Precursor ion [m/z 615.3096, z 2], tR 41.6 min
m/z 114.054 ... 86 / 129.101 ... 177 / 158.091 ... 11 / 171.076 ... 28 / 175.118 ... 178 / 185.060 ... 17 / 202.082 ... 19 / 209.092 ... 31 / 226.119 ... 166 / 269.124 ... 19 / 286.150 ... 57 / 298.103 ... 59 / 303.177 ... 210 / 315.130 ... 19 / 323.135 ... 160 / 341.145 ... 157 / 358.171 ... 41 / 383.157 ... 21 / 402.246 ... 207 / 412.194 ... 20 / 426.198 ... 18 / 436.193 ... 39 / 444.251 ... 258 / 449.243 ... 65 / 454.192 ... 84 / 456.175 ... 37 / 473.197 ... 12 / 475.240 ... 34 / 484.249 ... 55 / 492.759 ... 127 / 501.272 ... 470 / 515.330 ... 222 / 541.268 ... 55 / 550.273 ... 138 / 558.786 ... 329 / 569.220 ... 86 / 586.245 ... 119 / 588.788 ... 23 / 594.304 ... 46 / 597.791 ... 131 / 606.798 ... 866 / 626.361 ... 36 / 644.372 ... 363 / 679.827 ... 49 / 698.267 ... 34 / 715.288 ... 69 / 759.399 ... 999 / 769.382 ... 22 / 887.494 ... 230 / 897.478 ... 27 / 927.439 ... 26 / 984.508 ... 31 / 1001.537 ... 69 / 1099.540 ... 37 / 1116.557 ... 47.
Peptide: [Acetyl]-ADNKDELVQR
Estimated probability: 99%
Error: -0.1 ppm; Explained intensity: 79%; From protein: 14_3_3 domain-containing protein (HPBE_LOCUS13761, A0A183FYM3); Residues: 2-11; Taxon: Heligmosomoides polygyrus; Precursor neutral mass: 1228.605 Da
Interpreted peaks: 114.054 (b1); 158.091 (y1-NH3); 175.118 (y1); 286.150 (y2-NH3); 303.177 (y2); 315.130 (a3); 358.171 (internal DNK); 402.246 (y3); 444.251 (y7++); 454.192 (b4-NH3); 473.197 (internal DNKD); 492.759 (y8-NH3++); 501.272 (y8++); 515.330 (y4); 550.273 (y9-NH3++); 558.786 (y9++); 569.220 (b5-NH3); 586.245 (b5); 606.798 (precursor-NH3++); 626.361 (y5-H2O); 644.372 (y5); 698.267 (b6-NH3); 715.288 (b6); 759.399 (y6); 887.494 (y7); 927.439 (b8); 984.508 (y8-NH3); 1001.537 (y8); 1099.540 (y9-NH3); 1116.557 (y9)

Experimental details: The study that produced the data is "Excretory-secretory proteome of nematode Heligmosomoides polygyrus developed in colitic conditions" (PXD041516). Taxon: Heligmosomoides polygyrus bakeri. Experimental condition: material: excretory-secretory products; time: L4 stage (6 days post infection). The enzyme used for digestion was trypsin. The spectra were recorded on LTQ Orbitrap Elite.